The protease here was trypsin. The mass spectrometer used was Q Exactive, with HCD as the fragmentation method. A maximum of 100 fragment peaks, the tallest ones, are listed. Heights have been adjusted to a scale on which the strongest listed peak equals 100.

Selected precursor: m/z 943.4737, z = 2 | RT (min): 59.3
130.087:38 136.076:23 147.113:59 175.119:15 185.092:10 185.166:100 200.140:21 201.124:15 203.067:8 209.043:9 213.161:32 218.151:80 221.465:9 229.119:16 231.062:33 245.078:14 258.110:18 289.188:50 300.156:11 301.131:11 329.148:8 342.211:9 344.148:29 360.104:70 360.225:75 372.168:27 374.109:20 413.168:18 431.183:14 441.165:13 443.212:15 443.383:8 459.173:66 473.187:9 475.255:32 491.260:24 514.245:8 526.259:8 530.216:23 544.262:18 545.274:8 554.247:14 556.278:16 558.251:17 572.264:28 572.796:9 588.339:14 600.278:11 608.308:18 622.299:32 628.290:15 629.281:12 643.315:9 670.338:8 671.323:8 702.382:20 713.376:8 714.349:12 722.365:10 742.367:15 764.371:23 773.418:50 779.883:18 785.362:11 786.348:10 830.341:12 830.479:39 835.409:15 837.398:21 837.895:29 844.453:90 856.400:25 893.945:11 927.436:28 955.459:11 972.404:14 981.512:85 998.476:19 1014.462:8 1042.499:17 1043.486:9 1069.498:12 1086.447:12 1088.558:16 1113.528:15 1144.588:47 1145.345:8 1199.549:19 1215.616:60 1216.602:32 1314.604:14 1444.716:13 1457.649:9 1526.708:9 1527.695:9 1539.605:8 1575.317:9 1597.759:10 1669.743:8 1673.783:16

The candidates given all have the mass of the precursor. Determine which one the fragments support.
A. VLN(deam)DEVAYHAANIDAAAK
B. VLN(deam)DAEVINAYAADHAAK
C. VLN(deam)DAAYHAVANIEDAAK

Best fit: A

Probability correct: 99%
Fragment annotation:
- y1-NH3, 130.09
- Y immonium, 136.08
- y1, 147.11
- a2, 185.17
- y2-H2O, 200.14
- y2-NH3, 201.12
- internal-N(deam)D-CO, 203.07
- b2, 213.16
- y2, 218.15
- internal-LN(deam), 229.12
- internal-N(deam)D, 231.06
- internal-DE, 245.08
- internal-DAA, 258.11
- y3, 289.19
- internal-EVA, 300.16
- internal-YH, 301.13
- internal-DAAA, 329.15
- internal-LN(deam)D, 344.15
- internal-N(deam)DE, 360.10
- y4, 360.23
- internal-AYH, 372.17
- b4, 443.21
- internal-N(deam)DEV, 459.17
- internal-LN(deam)DE, 473.19
- y5, 475.26
- y10^2, 491.26
- a5, 544.26
- b5-H2O, 554.25
- b5, 572.26
- y11^2, 572.80
- y6, 588.34
- y12^2, 608.31
- b6, 671.32
- y7, 702.38
- y14^2, 722.37
- b7, 742.37
- y8, 773.42
- y15^2, 779.88
- y16^2, 837.40
- y16^2 isotope, 837.90
- y9, 844.45
- y17^2, 893.95
- y10, 981.51
- b9, 1042.50
- b10, 1113.53
- y11, 1144.59
- y12, 1215.62
- b14, 1526.71
- b15, 1597.76
- y16, 1673.78